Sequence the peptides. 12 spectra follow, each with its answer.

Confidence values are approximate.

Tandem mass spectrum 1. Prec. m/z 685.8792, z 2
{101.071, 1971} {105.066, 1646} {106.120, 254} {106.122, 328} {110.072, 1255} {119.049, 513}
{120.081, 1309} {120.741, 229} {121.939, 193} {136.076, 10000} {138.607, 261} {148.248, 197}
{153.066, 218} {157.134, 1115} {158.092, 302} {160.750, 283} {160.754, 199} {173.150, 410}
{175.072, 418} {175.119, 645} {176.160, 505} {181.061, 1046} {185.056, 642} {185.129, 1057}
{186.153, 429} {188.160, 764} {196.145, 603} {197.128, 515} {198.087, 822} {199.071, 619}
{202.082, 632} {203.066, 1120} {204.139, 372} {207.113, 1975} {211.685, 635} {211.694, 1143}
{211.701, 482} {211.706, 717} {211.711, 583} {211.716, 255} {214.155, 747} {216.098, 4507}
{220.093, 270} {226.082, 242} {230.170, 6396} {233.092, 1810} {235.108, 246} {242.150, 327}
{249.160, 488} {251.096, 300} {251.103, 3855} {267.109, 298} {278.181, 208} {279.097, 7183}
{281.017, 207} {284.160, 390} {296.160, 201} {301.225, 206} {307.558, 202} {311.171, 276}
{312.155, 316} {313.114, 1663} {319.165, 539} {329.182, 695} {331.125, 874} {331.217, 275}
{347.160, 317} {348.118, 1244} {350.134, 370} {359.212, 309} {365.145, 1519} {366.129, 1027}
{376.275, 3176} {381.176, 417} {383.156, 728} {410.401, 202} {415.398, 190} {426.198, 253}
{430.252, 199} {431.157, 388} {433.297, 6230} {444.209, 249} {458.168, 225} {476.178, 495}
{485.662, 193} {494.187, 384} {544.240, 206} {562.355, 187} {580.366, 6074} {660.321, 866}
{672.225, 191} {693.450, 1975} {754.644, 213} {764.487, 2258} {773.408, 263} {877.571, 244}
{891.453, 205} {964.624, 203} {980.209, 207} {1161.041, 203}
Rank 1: YDSQIAIFGK[TMT6plex], probability 99%
Elemental formula: C61[13C]4H100N13[15N]O18
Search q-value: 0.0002
Fragment matches:
Imm-Q 101.071
Imm-F 120.081
Imm-Y 136.076
internal IA-CO 157.134
internal DS-CO 175.072
internal DS-H2O 185.056
internal IA 185.129
internal SQ-H2O 198.087
internal DS 203.066
internal QI-CO 214.155
internal SQ 216.098
tag ion 230.170
internal QI 242.150
a2 251.103
b2 279.097
internal SQI-H2O 311.171
internal DSQ-H2O 313.114
internal SQI 329.182
internal DSQ 331.125
b3-H2O 348.118
b3 366.129
y1 376.275
y2 433.297
internal DSQI 444.209
b4-H2O 476.178
b4 494.187
y3-H2O 562.355
y3 580.366
y4 693.450
y5 764.487
y6 877.571

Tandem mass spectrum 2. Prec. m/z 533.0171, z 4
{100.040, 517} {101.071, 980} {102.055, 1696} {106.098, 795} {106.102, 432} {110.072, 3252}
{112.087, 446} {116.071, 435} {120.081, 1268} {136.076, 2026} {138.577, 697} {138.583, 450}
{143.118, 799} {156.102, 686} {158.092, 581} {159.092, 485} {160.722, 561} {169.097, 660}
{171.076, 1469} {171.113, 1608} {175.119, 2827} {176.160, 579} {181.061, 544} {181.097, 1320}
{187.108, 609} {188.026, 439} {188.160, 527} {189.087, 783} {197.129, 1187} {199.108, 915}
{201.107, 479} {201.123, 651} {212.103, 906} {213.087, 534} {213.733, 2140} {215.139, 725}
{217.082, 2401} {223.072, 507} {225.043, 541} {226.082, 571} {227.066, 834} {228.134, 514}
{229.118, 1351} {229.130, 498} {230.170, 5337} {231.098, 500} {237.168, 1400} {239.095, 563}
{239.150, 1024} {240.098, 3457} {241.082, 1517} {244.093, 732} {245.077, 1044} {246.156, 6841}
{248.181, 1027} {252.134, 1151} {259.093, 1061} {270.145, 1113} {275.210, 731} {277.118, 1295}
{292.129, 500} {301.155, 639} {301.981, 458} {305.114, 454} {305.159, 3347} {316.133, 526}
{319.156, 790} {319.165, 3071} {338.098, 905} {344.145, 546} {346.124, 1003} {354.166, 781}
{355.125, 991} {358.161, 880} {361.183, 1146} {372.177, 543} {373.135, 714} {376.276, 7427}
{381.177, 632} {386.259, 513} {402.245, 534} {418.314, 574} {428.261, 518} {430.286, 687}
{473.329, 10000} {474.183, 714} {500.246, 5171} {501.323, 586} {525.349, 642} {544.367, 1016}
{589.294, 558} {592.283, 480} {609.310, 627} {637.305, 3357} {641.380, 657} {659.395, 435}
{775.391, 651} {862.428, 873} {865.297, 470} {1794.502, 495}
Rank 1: TDEQPTAVEEIEQDAPK[TMT6plex], probability 90%
Elemental formula: C87[13C]4H146N21[15N]O36
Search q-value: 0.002
Fragment matches:
Imm-Q 101.071
Imm-E 102.055
a2 189.087
b2 217.082
tag ion 230.170
y2^2+ 237.168
internal PTA-H2O 252.134
internal PTA 270.145
b3 346.124
internal EEI-H2O 354.166
internal DEQ-H2O 355.125
internal VEE 358.161
internal EEI 372.177
internal DEQ 373.135
y1 376.276
y2 473.329
b4 474.183
y3 544.367
y4-H2O 641.380
y4 659.395

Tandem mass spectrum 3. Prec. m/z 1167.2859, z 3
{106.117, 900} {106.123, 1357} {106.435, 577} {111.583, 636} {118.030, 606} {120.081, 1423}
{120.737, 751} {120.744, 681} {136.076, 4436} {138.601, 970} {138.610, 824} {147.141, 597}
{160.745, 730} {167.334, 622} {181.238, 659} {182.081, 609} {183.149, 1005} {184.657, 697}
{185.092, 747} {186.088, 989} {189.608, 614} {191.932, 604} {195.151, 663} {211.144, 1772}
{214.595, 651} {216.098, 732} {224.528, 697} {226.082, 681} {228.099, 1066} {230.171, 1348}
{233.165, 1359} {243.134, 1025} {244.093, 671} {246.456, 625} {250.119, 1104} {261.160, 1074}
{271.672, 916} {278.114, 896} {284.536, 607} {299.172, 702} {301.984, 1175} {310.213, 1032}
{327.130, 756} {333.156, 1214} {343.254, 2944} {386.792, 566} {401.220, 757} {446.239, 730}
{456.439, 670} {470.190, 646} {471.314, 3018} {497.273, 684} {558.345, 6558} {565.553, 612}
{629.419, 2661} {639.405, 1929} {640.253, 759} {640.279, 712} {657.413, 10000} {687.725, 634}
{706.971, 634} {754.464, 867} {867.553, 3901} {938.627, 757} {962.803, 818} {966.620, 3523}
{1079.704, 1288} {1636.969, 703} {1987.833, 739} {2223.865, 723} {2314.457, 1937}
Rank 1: [TMT6plex]-IQSVPLVIGQFLEAVDQNTGIVGSTTGSNYY, probability 90%
Elemental formula: C154[13C]4H248N37[15N]O51
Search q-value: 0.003
Peptide ends: one end was not made by the enzyme
Fragment matches:
Imm-F 120.081
Imm-Y 136.076
y1 182.081
internal PL-CO 183.149
internal GQ 186.088
internal PL 211.144
internal QS 216.098
tag ion 230.171
internal FL-CO 233.165
internal LE 243.134
internal DQ 244.093
internal NY-CO 250.119
internal FL 261.160
internal NY 278.114
internal IGQ 299.172
internal VPL 310.213
internal GQF 333.156
b1 343.254
internal IGQF 446.239
b2 471.314
b3 558.345
a4 629.419
b4-H2O 639.405
b4 657.413
b5 754.464
b6 867.553
a7 938.627
b7 966.620
b8 1079.704

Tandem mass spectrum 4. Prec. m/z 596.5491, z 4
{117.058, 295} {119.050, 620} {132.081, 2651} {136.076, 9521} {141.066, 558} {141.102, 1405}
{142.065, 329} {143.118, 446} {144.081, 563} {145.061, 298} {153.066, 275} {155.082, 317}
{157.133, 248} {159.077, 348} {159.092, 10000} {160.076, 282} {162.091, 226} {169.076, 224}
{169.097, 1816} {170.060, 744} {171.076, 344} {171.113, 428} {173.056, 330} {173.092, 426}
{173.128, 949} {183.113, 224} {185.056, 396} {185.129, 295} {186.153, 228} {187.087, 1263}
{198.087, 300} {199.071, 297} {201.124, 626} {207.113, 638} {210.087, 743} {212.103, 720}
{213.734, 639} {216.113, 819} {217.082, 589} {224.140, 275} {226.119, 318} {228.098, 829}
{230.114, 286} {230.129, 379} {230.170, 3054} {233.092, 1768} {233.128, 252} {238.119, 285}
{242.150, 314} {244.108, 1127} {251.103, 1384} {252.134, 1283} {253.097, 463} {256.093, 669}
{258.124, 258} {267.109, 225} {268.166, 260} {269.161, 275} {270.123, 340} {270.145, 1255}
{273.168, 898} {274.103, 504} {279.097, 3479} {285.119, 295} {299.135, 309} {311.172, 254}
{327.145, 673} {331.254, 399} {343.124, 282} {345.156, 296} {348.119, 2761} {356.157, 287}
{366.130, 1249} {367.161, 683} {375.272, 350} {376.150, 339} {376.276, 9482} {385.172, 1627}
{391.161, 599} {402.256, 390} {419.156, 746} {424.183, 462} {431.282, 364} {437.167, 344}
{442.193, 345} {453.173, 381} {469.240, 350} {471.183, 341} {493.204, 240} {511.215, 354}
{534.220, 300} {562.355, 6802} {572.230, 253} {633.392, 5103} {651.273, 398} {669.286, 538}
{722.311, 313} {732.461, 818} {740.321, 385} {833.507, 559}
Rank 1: YDSAPATDGSGTALGWTVAWK[TMT6plex], probability 90%
Elemental formula: C105[13C]4H160N25[15N]O34
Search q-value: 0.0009
Fragment matches:
Imm-Y 136.076
internal SA-H2O 141.066
internal AP-CO 141.102
internal LG-CO 143.118
internal GS 145.061
internal AT-H2O 155.082
internal AL-CO 157.133
internal SA 159.077
Imm-W 159.092
internal AP 169.097
internal LG 171.113
internal DG 173.056
internal AT 173.092
internal TV-CO 173.128
internal TV-H2O 183.113
internal AL 185.129
internal TD-H2O 199.071
internal TV 201.124
internal GTA-H2O 212.103
internal GW-CO 216.113
internal TD 217.082
internal GTA 230.114
internal AW-CO 230.129
tag ion 230.170
internal ALG 242.150
internal GW 244.108
a2 251.103
internal PAT-H2O 252.134
internal DSA-H2O 256.093
internal AW 258.124
internal PAT 270.145
y2-NH3^2+ 273.168
internal DSA 274.103
b2 279.097
internal GWT-H2O 327.145
internal GWT 345.156
b3-H2O 348.119
b3 366.130
y1 376.276
internal PATD 385.172
b4-H2O 419.156
b4 437.167
internal PATDG 442.193
b5 534.220
y2 562.355
y3 633.392
y4 732.461
y5 833.507

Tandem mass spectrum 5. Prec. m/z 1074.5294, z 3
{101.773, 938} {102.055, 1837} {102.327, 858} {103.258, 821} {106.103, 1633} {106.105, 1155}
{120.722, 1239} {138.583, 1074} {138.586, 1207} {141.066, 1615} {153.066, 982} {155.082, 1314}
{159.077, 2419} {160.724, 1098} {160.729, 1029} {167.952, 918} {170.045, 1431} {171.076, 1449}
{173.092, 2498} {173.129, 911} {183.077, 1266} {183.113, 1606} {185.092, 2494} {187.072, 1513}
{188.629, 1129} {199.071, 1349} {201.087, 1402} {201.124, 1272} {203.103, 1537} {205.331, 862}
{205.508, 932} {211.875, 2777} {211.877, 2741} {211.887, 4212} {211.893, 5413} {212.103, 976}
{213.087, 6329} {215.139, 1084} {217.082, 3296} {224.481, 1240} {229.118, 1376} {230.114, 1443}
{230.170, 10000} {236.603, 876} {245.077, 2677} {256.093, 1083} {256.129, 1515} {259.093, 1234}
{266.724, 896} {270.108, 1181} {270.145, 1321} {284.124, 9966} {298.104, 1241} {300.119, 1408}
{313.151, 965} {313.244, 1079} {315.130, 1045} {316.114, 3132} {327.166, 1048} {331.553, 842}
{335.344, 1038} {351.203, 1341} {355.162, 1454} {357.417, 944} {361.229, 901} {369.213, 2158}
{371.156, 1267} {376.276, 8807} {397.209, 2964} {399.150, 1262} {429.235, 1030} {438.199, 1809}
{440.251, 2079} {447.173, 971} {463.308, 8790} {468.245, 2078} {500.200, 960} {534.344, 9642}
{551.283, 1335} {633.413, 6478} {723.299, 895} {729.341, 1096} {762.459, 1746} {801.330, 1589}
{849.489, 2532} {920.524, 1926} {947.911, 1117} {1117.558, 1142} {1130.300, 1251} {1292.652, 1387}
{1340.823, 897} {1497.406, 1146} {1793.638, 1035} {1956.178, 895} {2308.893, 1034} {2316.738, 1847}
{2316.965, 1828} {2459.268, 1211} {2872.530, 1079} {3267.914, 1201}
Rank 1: TTDEAPDALATATGSSIIDVGGEEASEVASK[TMT6plex], probability 90%
Elemental formula: C131[13C]4H222N33[15N]O56
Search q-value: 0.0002
Fragment matches:
Imm-E 102.055
b2-H2O 185.092
b2 203.103
internal ATG-H2O 212.103
internal ATG 230.114
tag ion 230.170
internal APD 284.124
internal DEA-H2O 298.104
b3-H2O 300.119
internal DEA 316.114
internal APDA 355.162
y1 376.276
internal PDAL 397.209
internal SIID 429.235
b4 447.173
y2 463.308
internal PDALA 468.245
b5-H2O 500.200
y3 534.344
y4 633.413
y5 762.459
b8 801.330
y6 849.489
y7 920.524
y11 1292.652

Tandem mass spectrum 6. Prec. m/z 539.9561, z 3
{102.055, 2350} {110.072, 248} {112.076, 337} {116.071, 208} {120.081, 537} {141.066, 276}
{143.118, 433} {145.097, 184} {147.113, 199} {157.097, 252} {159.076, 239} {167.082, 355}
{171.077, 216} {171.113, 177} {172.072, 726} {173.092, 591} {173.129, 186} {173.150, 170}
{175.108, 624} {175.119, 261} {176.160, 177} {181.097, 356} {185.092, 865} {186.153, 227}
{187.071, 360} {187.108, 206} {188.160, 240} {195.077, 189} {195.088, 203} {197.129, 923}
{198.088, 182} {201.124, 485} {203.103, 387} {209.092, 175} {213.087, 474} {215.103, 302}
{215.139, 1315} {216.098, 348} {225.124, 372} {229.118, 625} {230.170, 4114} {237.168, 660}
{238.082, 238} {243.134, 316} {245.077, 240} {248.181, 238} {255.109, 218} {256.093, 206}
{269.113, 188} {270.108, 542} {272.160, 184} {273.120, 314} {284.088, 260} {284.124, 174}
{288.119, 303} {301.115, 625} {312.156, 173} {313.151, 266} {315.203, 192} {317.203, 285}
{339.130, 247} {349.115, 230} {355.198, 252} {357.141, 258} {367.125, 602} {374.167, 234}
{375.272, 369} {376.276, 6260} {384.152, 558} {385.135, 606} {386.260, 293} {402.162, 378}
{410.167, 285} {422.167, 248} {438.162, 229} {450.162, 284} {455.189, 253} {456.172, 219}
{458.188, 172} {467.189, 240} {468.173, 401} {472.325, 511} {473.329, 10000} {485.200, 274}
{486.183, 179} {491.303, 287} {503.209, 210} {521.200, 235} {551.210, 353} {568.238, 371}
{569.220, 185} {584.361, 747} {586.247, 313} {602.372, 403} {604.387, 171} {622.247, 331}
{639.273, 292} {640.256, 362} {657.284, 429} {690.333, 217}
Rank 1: TTNGETAVELEPK[TMT6plex], probability 99%
Elemental formula: C66[13C]4H117N16[15N]O26
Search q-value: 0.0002
Fragment matches:
Imm-E 102.055
a2 175.108
b2-H2O 185.092
b2 203.103
tag ion 230.170
y2^2+ 237.168
internal TNG-H2O 255.109
internal GET-H2O 270.108
internal TAV 272.160
internal TNG 273.120
internal GET 288.119
internal NGE 301.115
b4-NH3 357.141
b4 374.167
y1 376.276
internal TNGE 402.162
y2 473.329
b5-H2O 485.200
b5-NH3 486.183
b5 503.209
y3-H2O 584.361
b6-H2O 586.247
y3 602.372
b7-H2O 657.284

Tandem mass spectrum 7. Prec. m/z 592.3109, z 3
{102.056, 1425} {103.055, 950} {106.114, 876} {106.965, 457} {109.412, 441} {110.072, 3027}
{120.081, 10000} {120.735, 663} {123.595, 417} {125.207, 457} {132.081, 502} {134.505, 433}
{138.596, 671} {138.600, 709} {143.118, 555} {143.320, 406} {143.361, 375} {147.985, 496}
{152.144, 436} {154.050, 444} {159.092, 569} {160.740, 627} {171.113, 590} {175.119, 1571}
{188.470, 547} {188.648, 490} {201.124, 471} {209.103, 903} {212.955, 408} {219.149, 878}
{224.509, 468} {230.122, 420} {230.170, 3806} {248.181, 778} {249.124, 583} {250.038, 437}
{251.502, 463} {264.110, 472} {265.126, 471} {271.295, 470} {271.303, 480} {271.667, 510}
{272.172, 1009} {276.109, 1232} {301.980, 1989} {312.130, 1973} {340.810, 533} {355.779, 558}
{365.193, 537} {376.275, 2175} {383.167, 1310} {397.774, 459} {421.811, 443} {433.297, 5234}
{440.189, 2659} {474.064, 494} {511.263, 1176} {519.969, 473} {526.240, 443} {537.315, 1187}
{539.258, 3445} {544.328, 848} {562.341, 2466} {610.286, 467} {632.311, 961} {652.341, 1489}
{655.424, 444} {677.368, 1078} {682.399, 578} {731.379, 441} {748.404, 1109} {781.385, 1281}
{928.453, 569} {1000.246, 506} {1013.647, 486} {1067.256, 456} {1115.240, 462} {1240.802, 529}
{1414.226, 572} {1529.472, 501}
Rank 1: SSHAGVLEFVADEGK[TMT6plex], probability 99%
Elemental formula: C75[13C]4H124N19[15N]O26
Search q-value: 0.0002
Fragment matches:
Imm-E 102.056
Imm-H 110.072
Imm-F 120.081
internal VA-CO 143.118
internal VA 171.113
internal HA 209.103
tag ion 230.170
b3 312.130
internal HAGV 365.193
y1 376.275
b4 383.167
y2 433.297
b5 440.189
a6 511.263
b6 539.258
y3-H2O 544.328
y3 562.341
b7 652.341
y4 677.368
y5-NH3 731.379
y5 748.404
b8 781.385
b9 928.453

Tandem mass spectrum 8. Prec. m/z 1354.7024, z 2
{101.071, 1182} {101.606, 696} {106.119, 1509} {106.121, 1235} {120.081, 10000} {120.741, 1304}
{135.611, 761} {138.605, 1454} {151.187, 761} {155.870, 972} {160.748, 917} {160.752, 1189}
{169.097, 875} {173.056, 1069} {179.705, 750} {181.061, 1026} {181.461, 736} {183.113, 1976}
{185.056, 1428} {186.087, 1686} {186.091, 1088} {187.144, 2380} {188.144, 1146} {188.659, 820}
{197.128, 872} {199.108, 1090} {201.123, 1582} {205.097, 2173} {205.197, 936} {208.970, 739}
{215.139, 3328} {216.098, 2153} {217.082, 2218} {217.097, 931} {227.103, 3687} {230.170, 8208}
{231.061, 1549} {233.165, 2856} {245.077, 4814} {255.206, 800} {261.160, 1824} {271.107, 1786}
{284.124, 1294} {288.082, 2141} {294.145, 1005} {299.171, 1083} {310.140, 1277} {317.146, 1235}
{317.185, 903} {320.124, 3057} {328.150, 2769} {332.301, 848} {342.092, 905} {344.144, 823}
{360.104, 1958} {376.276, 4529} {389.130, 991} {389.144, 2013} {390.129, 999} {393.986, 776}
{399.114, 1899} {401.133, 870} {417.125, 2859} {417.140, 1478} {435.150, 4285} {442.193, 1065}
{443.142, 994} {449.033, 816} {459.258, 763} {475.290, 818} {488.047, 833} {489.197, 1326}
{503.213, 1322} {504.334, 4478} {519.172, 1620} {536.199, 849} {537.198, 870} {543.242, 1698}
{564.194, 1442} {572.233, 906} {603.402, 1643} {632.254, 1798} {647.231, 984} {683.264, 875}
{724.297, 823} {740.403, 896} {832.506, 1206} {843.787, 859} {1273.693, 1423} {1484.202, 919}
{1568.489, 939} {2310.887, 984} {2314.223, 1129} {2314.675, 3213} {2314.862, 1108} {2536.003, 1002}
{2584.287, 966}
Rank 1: FGDDEVTIFIQGLPETNTQVQK[TMT6plex], probability 90%
Elemental formula: C118[13C]4H191N28[15N]O40
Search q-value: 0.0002
Fragment matches:
Imm-Q 101.071
Imm-F 120.081
b2 205.097
tag ion 230.170
internal GDD 288.082
internal IQG 299.171
internal PET-H2O 310.140
internal TNT 317.146
b3 320.124
internal PET 328.150
internal DDE-H2O 342.092
internal DEV 344.144
internal DDE 360.104
y1 376.276
internal GDDE 417.125
b4-H2O 417.140
b4 435.150
internal PETN 442.193
internal TIFI 475.290
y2 504.334
a5 536.199
internal PETNT 543.242
b5 564.194
y3 603.402
y5 832.506
y9 1273.693

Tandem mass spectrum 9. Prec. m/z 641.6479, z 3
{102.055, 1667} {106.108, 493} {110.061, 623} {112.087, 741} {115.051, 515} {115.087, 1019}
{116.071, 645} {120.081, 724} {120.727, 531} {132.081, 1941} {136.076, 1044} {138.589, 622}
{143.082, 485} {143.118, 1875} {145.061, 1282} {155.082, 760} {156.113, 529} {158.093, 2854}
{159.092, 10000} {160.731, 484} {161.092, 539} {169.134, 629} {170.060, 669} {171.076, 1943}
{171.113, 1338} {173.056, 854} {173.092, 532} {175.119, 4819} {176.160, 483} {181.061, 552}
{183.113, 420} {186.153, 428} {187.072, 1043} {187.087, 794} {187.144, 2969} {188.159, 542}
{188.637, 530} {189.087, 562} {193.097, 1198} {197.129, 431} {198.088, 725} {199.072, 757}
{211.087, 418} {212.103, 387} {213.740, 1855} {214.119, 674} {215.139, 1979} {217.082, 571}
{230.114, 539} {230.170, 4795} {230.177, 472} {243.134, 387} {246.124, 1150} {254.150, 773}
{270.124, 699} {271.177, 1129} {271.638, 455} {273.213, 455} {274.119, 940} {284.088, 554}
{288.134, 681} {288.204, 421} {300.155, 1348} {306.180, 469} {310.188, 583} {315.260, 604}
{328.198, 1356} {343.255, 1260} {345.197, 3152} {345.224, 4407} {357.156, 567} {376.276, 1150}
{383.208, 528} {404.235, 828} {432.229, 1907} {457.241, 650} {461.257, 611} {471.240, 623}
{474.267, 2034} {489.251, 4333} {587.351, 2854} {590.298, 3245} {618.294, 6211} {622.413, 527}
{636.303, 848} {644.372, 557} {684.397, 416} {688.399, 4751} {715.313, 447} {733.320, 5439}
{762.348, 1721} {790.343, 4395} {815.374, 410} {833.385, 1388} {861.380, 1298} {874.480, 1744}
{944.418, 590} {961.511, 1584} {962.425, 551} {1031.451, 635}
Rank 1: [TMT6plex]-DSGEN[Deamidated]GATSWTLEGLR, probability 99%
Elemental formula: C78[13C]4H128N21[15N]O31
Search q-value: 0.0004
Fragment matches:
Imm-E 102.055
Imm-R-NH3 112.087
internal GL-CO 143.118
internal SG 145.061
internal AT-H2O 155.082
y1-NH3 158.093
Imm-W 159.092
internal TS-CO 161.092
internal TS-H2O 171.076
internal GL 171.113
internal N[Deamidated]G 173.056
internal AT 173.092
y1 175.119
internal GE 187.072
internal TL-CO 187.144
internal TS 189.087
internal TL-H2O 197.129
internal GAT-H2O 212.103
internal TL 215.139
internal GAT 230.114
tag ion 230.170
internal LE 243.134
internal SW-CO 246.124
internal WT-H2O 270.124
y2-NH3 271.177
internal SW 274.119
internal WT 288.134
y2 288.204
internal LEG 300.155
y3-NH3 328.198
b1 345.197
y3 345.224
a2 404.235
b2 432.229
y4-NH3 457.241
a3 461.257
b3-H2O 471.240
y4 474.267
b3 489.251
y5 587.351
a4 590.298
b4 618.294
y6 688.399
b5-H2O 715.313
b5 733.320
a6 762.348
b6 790.343
a7 833.385
b7 861.380
y7 874.480
b8-H2O 944.418
y8 961.511
b8 962.425
b9-H2O 1031.451

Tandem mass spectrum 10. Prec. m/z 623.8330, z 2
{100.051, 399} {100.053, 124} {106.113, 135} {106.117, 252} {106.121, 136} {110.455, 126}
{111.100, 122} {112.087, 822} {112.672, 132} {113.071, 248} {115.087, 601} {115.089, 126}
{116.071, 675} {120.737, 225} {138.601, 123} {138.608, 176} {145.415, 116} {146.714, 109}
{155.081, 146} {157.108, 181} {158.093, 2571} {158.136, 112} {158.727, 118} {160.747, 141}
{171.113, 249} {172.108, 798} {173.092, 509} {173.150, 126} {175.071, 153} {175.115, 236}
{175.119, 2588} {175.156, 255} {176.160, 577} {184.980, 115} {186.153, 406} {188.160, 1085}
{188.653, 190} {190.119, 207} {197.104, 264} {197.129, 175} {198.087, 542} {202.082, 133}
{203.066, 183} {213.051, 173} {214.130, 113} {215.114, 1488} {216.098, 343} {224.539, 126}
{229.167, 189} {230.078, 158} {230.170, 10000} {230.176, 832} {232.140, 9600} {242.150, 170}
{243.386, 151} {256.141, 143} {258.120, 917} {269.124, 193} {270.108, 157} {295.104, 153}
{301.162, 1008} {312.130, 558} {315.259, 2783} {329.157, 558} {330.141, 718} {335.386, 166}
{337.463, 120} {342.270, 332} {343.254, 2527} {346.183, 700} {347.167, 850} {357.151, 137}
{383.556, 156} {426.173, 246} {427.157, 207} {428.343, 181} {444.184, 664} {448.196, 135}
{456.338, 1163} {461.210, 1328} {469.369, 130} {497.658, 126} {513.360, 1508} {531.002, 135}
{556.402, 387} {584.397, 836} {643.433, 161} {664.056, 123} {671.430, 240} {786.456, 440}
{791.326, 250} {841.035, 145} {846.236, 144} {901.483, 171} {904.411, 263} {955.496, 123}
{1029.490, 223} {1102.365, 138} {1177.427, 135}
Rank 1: [TMT6plex]-ILGASDNN[Deamidated]GR, probability 98%
Elemental formula: C48[13C]4H88N15[15N]O19
Fragment matches:
Imm-R-NH3 112.087
y1-H2O 157.108
y1-NH3 158.093
internal LG 171.113
internal SD-CO 175.071
y1 175.119
internal GAS-H2O 198.087
internal DN-CO 202.082
internal SD 203.066
y2-H2O 214.130
y2-NH3 215.114
internal GAS 216.098
internal DN 230.078
tag ion 230.170
y2 232.140
internal LGA 242.150
a1 315.259
y3-H2O 329.157
y3-NH3 330.141
b1 343.254
y3 347.167
a2 428.343
y4-NH3 444.184
b2 456.338
y4 461.210
b3 513.360
a4 556.402
b4 584.397
a5 643.433
b5 671.430
b6 786.456
y8 791.326
y9 904.411

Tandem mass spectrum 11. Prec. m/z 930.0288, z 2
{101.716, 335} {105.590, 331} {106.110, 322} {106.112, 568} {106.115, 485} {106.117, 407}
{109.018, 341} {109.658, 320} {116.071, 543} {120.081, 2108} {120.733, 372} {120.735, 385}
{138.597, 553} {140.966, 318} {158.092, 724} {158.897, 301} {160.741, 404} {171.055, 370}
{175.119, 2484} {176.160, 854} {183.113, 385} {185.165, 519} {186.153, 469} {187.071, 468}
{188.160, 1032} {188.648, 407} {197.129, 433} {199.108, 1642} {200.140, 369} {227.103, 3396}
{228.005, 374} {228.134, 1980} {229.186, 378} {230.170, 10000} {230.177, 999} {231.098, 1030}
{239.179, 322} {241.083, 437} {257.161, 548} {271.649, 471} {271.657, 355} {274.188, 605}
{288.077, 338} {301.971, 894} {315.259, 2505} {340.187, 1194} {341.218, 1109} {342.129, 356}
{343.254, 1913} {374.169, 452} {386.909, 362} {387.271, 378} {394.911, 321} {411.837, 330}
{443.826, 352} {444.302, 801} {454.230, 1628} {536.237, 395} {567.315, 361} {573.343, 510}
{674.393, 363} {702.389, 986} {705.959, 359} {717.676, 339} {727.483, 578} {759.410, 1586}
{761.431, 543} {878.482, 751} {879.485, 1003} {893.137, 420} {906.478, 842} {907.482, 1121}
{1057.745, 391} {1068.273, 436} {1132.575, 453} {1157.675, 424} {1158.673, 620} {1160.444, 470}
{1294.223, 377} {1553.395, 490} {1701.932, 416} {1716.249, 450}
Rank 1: [TMT6plex]-ITEEGFPEINLLVR, probability 99%
Elemental formula: C82[13C]4H140N19[15N]O25
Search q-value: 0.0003
Peptide ends: one end was not made by the enzyme
Fragment matches:
Imm-F 120.081
y1-NH3 158.092
y1 175.119
tag ion 230.170
y2-NH3 257.161
y2 274.188
a1 315.259
internal PEI 340.187
internal INL 341.218
b1 343.254
internal FPE 374.169
y3 387.271
b2 444.302
internal PEIN 454.230
internal PEINL 567.315
b3 573.343
a4 674.393
b4 702.389
y6 727.483
b5 759.410
a6 878.482
b6 906.478
b8 1132.575
y10 1157.675

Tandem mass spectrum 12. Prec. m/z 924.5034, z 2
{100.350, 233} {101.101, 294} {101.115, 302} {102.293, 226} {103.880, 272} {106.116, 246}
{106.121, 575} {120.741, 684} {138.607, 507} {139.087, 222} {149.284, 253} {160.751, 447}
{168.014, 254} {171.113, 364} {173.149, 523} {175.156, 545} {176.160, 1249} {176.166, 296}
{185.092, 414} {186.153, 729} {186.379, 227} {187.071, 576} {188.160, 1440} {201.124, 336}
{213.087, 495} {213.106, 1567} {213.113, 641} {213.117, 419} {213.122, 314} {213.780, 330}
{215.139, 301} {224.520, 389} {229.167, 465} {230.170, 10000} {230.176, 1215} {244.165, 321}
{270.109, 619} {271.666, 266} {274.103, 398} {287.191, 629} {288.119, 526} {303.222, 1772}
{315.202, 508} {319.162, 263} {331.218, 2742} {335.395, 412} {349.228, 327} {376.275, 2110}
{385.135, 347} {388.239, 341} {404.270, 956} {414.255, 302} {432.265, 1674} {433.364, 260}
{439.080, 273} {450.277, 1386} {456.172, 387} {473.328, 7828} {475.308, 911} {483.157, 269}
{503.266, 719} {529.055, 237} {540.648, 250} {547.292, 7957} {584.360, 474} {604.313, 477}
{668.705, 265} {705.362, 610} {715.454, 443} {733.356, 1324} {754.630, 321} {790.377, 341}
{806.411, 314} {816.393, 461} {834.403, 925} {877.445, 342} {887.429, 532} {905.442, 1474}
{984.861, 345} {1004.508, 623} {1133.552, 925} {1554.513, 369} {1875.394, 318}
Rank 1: [TMT6plex]-TTN[Deamidated]GETAVELEPK[TMT6plex], probability 99%
Elemental formula: C74[13C]8H136N16[15N]2O29
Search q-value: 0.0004
Fragment matches:
internal AV 171.113
internal GE 187.071
tag ion 230.170
internal GET-H2O 270.109
internal TN[Deamidated]G 274.103
internal GET 288.119
a1 303.222
b1 331.218
y1 376.275
a2 404.270
b2-H2O 414.255
b2 432.265
y2 473.328
b3 547.292
y3-H2O 584.360
b4 604.313
a5 705.362
y4 715.454
b5 733.356
a6 806.411
b6-H2O 816.393
b6 834.403
a7 877.445
b7-H2O 887.429
b7 905.442
b8 1004.508
b9 1133.552

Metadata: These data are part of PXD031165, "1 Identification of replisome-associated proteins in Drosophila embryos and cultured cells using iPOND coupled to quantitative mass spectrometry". The sample material stems from Drosophila melanogaster. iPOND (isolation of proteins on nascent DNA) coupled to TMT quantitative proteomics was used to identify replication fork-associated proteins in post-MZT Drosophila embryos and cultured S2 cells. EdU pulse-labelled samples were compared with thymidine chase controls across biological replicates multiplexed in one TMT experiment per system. Experimental condition: material: whole embryos; time: 3-5 h after egg laying (post-MZT); extract: iPOND streptavidin pull-down of EdU-labelled nascent chromatin; multiplexed conditions: EdU pulse and thymidine chase replicates. Proteolysis: trypsin. Ion dissociation was performed by HCD.